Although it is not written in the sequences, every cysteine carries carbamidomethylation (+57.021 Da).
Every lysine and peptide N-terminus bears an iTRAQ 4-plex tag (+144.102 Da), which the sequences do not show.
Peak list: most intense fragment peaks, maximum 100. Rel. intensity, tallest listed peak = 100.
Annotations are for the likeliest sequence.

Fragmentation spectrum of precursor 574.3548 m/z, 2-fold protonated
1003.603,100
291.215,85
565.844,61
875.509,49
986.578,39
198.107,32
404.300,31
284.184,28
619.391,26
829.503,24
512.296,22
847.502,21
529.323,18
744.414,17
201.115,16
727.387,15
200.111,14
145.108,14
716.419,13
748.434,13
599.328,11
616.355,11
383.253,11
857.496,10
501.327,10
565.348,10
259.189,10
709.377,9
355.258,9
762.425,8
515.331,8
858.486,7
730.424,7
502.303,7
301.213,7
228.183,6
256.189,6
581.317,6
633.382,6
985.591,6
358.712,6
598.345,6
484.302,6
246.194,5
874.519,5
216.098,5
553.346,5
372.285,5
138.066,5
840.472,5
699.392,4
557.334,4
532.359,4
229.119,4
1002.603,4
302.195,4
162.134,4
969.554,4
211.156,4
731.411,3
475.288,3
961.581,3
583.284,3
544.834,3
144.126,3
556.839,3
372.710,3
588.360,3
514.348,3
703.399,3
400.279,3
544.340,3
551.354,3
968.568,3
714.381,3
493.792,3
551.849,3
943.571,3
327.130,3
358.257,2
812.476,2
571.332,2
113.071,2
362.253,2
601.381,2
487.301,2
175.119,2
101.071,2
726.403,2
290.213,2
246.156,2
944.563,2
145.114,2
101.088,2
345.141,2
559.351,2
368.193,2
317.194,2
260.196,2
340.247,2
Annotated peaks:
291.215	y1
404.300	y2
532.359	y3
619.391	y4
748.434	y5
847.502	y6
301.213	b1
400.279	b2
529.323	b3
616.355	b4
744.414	b5
372.710	b5(2+)
857.496	b6
514.348	y3-H2O
515.331	y3-NH3
601.381	y4-H2O
730.424	y5-H2O
731.411	y5-NH3
383.253	b2-NH3
512.296	b3-NH3
598.345	b4-H2O
599.328	b4-NH3
726.403	b5-H2O
727.387	b5-NH3
840.472	b6-NH3
372.285	a2
501.327	a3
588.360	a4
716.419	a5
829.503	a6
565.348	p-H2O(2+)
565.844	p-NH3(2+)
216.098	int. SQ
229.119	int. VE
327.130	int. ESQ-H2O
345.141	int. ESQ
101.071	imm. Q
145.108	whole tag
ID: RVESQLK
Posterior probability: 0.99
Formula: C44[13C]6H90N14[15N]2O14 | Calculated monoisotopic mass: 1146.6964 Da | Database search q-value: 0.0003 | Protein match: Aspartate aminotransferase, mitochondrial (Got2, P05202) | Position in protein: 303-309 | Protein's organism: Mus musculus | Order taken from the database: none

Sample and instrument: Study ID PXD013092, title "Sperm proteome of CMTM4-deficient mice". Taxon: Mus musculus. Sample conditions: material: sperm; itraq mix: Cmtm4 knockout and wild type. Enzyme: trypsin. Run on Q Exactive.